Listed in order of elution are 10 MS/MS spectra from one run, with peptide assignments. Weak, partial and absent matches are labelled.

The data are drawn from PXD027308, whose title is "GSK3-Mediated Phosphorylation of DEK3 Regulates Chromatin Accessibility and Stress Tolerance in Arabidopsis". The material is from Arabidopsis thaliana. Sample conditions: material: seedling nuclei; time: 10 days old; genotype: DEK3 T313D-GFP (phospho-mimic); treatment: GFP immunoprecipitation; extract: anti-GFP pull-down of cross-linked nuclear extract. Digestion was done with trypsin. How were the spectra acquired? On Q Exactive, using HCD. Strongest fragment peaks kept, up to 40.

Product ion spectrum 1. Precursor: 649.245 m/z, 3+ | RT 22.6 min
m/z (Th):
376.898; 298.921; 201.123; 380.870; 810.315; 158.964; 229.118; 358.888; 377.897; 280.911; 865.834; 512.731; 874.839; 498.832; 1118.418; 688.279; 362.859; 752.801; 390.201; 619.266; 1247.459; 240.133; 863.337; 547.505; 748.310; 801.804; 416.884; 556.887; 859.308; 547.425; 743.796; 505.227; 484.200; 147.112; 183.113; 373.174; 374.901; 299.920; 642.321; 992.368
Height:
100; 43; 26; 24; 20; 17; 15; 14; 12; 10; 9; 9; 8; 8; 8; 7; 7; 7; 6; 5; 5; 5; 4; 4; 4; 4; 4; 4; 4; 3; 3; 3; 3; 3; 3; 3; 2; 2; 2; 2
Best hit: VEDEKEGS[+79.9663]EDENDNEK (0.95)
Chemical formula: C72H113N20O41P
Bonds covered: 9 of 15
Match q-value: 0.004
Marked peaks: y1 at 147.11 | a2 at 201.12 | b2 at 229.12 | y3-NH3 at 373.17 | y3 at 390.20 | y4 at 505.23 | y5 at 619.27 | y12-H3PO4 2+ at 688.28 | y6 at 748.31 | y13-H3PO4 2+ at 752.80 | y13 2+ at 801.80 | y14-H3PO4 2+ at 810.32 | y14 2+ at 859.31 | y7 at 863.34 | y15-H3PO4 2+ at 874.84 | y8 at 992.37 | y10-H3PO4 at 1118.42 | y11-H3PO4 at 1247.46

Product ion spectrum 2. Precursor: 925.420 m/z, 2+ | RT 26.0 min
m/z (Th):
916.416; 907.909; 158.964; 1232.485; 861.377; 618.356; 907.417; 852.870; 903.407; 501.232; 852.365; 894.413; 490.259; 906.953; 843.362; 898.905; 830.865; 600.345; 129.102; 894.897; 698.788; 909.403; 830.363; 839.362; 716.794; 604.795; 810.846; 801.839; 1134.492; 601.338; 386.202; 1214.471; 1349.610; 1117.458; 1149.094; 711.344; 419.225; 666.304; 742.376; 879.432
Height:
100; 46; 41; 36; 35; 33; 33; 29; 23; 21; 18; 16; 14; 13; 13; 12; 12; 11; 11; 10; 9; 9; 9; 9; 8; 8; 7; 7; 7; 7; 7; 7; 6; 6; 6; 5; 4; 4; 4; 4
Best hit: AGKEDIQHEADKANGTK plus a calcium ion in place of two protons (+37.947 Da), site not determined (0.90)
Marked peaks: y1-H2O at 129.10 | b4 at 386.20 | y4 at 419.23 | y5 at 490.26 | b5 at 501.23 | y6-H2O at 600.35 | y6-NH3 at 601.34 | y6 at 618.36 | y12-H2O 2+ at 666.30 | b7 at 742.38 | b15 2+ at 801.84 | b16-H2O 2+ at 843.36 | b16 2+ at 852.37 | y15-NH3 2+ at 852.87 | y15 2+ at 861.38 | b8 at 879.43 | p-H2O 2+ at 916.42 | b11-H2O at 1214.47 | b11 at 1232.49 | y12 at 1349.61

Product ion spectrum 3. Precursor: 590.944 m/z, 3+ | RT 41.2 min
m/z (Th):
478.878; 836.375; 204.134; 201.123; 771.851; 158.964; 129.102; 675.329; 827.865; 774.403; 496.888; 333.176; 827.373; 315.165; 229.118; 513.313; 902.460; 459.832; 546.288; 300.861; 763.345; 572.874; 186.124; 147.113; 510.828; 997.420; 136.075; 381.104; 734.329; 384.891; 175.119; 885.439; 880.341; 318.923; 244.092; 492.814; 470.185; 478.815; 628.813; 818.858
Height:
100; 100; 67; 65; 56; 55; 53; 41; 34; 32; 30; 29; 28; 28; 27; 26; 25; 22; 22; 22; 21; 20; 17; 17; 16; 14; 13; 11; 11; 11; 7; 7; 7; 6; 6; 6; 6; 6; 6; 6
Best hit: VENGDEN[-17.0265]KQVENVEGK (0.55); else VEN[-17.0265]GDENKQVENVEGK (0.15)
Marked peaks for the leading candidate: y1-H2O at 129.10 | y1 at 147.11 | y2-H2O at 186.12 | a2 at 201.12 | y2 at 204.13 | b2 at 229.12 | internal EN at 244.09 | a3 at 315.17 | y3 at 333.18 | internal DEN[-17.0265]K at 470.19 | y5 at 546.29 | y11 2+ at 628.81 | y6 at 675.33 | y14-NH3 2+ at 763.35 | y14 2+ at 771.85 | y7 at 774.40 | y15-H2O 2+ at 827.37 | y15-NH3 2+ at 827.87 | y15 2+ at 836.38 | y8-NH3 at 885.44 | y8 at 902.46 | b9 at 997.42

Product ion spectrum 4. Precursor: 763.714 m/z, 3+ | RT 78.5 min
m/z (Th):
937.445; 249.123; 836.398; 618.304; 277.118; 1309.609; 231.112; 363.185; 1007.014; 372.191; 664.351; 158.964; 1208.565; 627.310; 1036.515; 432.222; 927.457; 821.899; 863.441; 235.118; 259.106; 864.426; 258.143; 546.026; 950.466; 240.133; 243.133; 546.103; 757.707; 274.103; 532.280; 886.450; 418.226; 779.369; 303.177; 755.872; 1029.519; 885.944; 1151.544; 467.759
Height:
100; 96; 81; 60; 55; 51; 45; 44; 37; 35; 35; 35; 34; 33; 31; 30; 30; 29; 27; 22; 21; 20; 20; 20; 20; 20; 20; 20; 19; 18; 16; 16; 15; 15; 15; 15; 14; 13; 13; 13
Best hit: EFLEKPHVTGDVTGDTTVSEK (0.99)
Chemical formula: C99H157N25O37
Bonds covered: 13 of 20
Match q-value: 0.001
Marked peaks: internal PH at 235.12 | internal LE at 243.13 | a2 at 249.12 | y2-H2O at 258.14 | b2-H2O at 259.11 | internal TGD at 274.10 | b2 at 277.12 | y3 at 363.19 | b3-H2O at 372.19 | b7-H2O 2+ at 432.22 | b9-H2O 2+ at 532.28 | b11-H2O 2+ at 618.30 | b11 2+ at 627.31 | y6 at 664.35 | b14 2+ at 755.87 | p-H2O 3+ at 757.71 | y7 at 779.37 | y16 2+ at 821.90 | y8 at 836.40 | b7-H2O at 863.44 | b7-NH3 at 864.43 | y17 2+ at 885.94 | y17 2+ isotope at 886.45 | y9 at 937.45 | y18 2+ at 950.47 | y19 2+ at 1007.01 | y10 at 1036.52 | y11 at 1151.54 | y12 at 1208.57 | y13 at 1309.61

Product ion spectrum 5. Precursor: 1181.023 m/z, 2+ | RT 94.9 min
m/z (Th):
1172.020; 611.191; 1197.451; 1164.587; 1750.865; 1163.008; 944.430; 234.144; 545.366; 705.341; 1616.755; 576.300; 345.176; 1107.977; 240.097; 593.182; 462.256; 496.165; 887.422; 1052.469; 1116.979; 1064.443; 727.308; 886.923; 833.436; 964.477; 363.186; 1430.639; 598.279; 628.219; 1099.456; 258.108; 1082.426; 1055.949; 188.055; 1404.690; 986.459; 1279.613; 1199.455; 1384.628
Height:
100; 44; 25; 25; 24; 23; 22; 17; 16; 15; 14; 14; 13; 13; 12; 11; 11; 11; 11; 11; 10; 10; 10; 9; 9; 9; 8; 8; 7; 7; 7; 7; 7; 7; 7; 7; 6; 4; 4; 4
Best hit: EQTDDGVSVEDTVMKENVESK, carrying a sodium ion in place of a proton (+21.982 Da) at an undetermined site (0.90)
Marked peaks: y2 at 234.14 | b2-H2O at 240.10 | b2 at 258.11 | y3-H2O at 345.18 | y3 at 363.19 | y4 at 462.26 | b4 at 496.17 | y5 at 576.30 | b5-H2O at 593.18 | b5 at 611.19 | y6 at 705.34 | y7 at 833.44 | y8 at 964.48 | y19 2+ at 1052.47 | b19-NH3 2+ at 1055.95 | b19 2+ at 1064.44 | b10 at 1082.43 | b20-NH3 2+ at 1099.46 | b20 2+ at 1107.98 | y10 at 1164.59 | p-H2O 2+ at 1172.02 | b11 at 1197.45 | y11 at 1279.61 | y16 at 1750.87

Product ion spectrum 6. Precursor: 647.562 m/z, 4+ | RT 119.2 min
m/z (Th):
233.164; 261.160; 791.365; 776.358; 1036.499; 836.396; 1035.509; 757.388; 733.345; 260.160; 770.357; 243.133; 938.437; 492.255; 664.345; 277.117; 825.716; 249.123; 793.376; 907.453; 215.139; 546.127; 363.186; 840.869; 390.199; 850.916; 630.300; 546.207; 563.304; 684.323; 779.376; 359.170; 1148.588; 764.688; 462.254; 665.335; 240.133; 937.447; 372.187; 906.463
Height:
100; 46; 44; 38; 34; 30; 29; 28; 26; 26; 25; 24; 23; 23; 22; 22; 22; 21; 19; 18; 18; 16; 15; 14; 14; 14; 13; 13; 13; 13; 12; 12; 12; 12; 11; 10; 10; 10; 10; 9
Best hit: LFEFLEKPHVTGDVTGDTTVSEK and a calcium ion in place of two protons (+37.947 Da), position not fixed by the fragments (0.90)
Marked peaks: internal LE-CO at 215.14 | a2 at 233.16 | internal LE at 243.13 | internal FE-CO at 249.12 | b2 at 261.16 | internal FE at 277.12 | y3 at 363.19 | b3-H2O at 372.19 | b3 at 390.20 | y4 at 462.25 | internal EKPH at 492.26 | y5 at 563.30 | y6 at 664.35 | y19 3+ at 684.32 | y20 3+ at 733.35 | b13 2+ at 776.36 | y7 at 779.38 | y8 at 836.40 | y16 2+ at 840.87 | y9 at 937.45

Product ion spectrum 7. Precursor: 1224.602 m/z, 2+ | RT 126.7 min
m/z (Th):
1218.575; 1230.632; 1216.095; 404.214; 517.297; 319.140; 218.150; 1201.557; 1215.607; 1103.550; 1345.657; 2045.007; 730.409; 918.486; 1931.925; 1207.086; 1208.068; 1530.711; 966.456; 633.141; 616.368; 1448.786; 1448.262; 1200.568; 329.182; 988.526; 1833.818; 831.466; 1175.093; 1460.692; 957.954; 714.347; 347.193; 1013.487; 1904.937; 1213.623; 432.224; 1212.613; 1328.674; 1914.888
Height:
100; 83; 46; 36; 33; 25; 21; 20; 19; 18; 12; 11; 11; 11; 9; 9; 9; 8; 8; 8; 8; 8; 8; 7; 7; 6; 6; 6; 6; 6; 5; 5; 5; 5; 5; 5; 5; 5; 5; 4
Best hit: no reliable match

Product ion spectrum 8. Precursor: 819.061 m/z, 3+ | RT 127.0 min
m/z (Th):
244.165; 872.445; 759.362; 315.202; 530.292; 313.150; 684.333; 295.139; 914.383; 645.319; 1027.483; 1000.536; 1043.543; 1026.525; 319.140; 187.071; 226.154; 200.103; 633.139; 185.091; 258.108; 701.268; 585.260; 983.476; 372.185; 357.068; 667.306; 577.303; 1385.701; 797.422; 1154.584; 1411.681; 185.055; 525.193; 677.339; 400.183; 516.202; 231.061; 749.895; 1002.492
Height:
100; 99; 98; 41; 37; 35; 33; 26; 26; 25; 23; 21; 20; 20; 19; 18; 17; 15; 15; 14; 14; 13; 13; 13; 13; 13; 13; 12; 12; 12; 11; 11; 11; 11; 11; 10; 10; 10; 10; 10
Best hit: DDPSQSANVLGEAQK[+43.0058]LNDSQAPK (0.90)
Chemical formula: C100H163N31O41
Bonds covered: 10 of 22
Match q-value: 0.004
Species: Staphylococcus aureus
Marked peaks: internal PS at 185.09 | internal GE at 187.07 | internal AQ at 200.10 | y2-H2O at 226.15 | b2 at 231.06 | y2 at 244.17 | internal GEA at 258.11 | internal PSQ-H2O at 295.14 | internal PSQ at 313.15 | y3 at 315.20 | internal SANV at 372.19 | internal PSQS at 400.18 | b5-H2O at 525.19 | y5 at 530.29 | y10-H2O 2+ at 577.30 | internal PSQSAN at 585.26 | y6 at 645.32 | y12-H2O 2+ at 677.34 | b7 at 701.27 | y7 at 759.36 | y8 at 872.45 | b9 at 914.38 | y9-NH3 at 1026.53 | y9 at 1043.54 | y10-NH3 at 1154.58 | y13-NH3 at 1411.68

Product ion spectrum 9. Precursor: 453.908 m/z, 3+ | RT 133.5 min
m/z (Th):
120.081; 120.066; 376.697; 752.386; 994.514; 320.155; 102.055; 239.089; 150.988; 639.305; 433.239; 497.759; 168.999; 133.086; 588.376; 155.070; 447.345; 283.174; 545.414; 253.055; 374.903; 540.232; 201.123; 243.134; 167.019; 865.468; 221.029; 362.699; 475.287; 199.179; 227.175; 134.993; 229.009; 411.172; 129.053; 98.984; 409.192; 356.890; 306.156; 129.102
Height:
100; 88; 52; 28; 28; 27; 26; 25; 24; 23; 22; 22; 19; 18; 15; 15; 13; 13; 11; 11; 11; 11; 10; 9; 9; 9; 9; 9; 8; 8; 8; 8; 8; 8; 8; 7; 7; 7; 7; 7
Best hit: RDHMVLLEFVT (0.99)
Chemical formula: C61H98N16O17S
Bonds covered: 7 of 10
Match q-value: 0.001
Species: Aequorea victoria
Marked peaks: y1-H2O at 102.06 | y1 at 120.07 | imm(F) at 120.08 | internal LL-CO at 199.18 | y2-H2O at 201.12 | internal LL at 227.18 | internal LE at 243.13 | b5 2+ at 320.16 | b6 2+ at 376.70 | b3 at 409.19 | b7 2+ at 433.24 | b8 2+ at 497.76 | b4 at 540.23 | b5 at 639.31 | b6 at 752.39 | b7 at 865.47 | b8 at 994.51

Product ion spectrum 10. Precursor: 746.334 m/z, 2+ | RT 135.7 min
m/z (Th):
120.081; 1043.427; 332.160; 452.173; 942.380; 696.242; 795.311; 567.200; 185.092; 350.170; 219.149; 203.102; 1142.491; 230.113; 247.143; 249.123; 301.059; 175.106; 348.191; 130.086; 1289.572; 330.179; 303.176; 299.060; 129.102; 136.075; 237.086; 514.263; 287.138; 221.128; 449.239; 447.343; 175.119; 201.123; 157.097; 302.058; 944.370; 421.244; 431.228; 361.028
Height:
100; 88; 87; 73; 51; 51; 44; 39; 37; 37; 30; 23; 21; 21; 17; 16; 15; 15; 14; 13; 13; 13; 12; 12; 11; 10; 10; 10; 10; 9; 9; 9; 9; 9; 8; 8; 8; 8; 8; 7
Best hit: TTFVTFVEN[+0.9840]GC[+45.9877]AR (0.90)
Marked peaks: imm(F) at 120.08 | a2 at 175.11 | y1 at 175.12 | b2-H2O at 185.09 | internal VT at 201.12 | b2 at 203.10 | internal FV-CO at 219.15 | internal TF-CO at 221.13 | internal FV at 247.14 | internal TF at 249.12 | internal TFV-H2O at 330.18 | b3-H2O at 332.16 | internal TFV at 348.19 | b3 at 350.17 | a4 at 421.24 | b4-H2O at 431.23 | b4 at 449.24 | y4 at 452.17 | y5 at 567.20 | y6 at 696.24 | y7 at 795.31 | y8 at 942.38 | y9 at 1043.43 | y10 at 1142.49 | y11 at 1289.57